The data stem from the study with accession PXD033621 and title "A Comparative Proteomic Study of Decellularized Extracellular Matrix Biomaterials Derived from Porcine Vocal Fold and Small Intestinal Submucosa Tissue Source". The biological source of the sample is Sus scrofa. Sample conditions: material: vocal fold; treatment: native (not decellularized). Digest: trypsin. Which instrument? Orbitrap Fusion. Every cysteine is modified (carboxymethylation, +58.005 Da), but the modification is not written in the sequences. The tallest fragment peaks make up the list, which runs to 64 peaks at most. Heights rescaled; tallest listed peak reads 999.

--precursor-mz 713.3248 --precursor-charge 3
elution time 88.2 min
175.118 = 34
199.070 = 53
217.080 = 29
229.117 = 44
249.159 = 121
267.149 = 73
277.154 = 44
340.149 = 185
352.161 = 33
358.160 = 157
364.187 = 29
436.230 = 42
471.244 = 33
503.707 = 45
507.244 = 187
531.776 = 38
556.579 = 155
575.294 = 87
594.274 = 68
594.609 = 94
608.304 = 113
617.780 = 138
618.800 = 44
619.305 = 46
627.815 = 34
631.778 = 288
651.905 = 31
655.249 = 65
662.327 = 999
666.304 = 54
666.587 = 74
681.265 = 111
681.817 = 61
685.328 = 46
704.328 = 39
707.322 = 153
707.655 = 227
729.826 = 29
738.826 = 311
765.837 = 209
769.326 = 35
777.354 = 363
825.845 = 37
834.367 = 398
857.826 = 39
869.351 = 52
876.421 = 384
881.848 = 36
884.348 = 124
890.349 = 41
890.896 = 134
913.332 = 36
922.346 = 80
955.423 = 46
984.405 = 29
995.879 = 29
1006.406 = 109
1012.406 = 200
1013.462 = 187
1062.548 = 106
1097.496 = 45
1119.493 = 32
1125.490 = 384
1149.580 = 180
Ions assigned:
662.327 → y5
834.367 → y13++
1125.490 → b9
876.421 → y7
777.354 → y6
738.826 → b12++
631.778 → b10++
707.655 → p-NH3+++
765.837 → y12++
1012.406 → b8
507.244 → y8++
340.149 → b3-H2O
358.160 → b3
707.322 → p-H2O+++
884.348 → b7
608.304 → b5
594.609 → y14+++ 13C
594.274 → y14+++
199.070 → int. SE-H2O
685.328 → y11++
955.423 → y15++
619.305 → y10-NH3++
1097.496 → a9
229.117 → b2
436.230 → y3
825.845 → y13-NH3++
769.326 → b6
627.815 → y10++
175.118 → y1
471.244 → b4
352.161 → int. HVD
729.826 → b12-H2O++
217.080 → int. SE
984.405 → a8
Candidate peptides:
1. [+27.9949]-LSELHCDQLHVDPENFR (tentative)
2. LS[+27.9949]ELHCDQLHVDPENFR (tentative)
Precursor neutral mass: 2136.953 Da